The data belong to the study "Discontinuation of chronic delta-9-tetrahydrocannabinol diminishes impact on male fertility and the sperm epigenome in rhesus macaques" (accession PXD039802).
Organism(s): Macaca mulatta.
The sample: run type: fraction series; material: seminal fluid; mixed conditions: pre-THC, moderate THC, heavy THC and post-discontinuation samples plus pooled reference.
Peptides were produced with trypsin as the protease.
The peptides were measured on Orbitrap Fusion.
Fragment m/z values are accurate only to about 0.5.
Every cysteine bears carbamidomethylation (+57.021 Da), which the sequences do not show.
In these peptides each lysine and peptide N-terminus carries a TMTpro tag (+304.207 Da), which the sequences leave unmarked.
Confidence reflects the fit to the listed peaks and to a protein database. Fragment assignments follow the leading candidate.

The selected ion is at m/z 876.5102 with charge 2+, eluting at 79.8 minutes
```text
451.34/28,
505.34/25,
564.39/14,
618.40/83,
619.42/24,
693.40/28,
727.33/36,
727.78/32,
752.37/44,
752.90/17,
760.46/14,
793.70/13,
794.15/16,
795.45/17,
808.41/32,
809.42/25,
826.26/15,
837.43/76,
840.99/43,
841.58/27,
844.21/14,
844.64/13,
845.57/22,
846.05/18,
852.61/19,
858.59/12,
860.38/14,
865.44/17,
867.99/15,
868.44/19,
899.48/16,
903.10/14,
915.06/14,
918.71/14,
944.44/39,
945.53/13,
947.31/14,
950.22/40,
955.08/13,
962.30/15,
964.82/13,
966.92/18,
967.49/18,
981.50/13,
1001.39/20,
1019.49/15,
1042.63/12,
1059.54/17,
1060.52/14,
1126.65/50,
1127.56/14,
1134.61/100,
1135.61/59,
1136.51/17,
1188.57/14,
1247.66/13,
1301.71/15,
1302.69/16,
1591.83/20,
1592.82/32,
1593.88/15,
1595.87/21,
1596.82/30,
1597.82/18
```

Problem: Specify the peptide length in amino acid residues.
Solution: Peptide length = 10 residues.

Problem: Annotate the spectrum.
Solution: 451.34: y1 +K; 564.39: y2 +L; 693.40: y3 +E; 808.41: y4 +D; 1134.61: y7 +PND; 1247.66: y8 +L; 505.34: b2 +SL; 618.40: b3 +L; 944.44: b6 +PND; 1059.54: b7 +D; 1188.57: b8 +E; 1301.71: b9 +L; 1019.49: y6-H2O; 619.42: b3 iso1; 945.53: b6 iso1; 1060.52: b7 iso1; 1135.61: y7 iso1

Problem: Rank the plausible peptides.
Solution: SLLPNDDELK - firm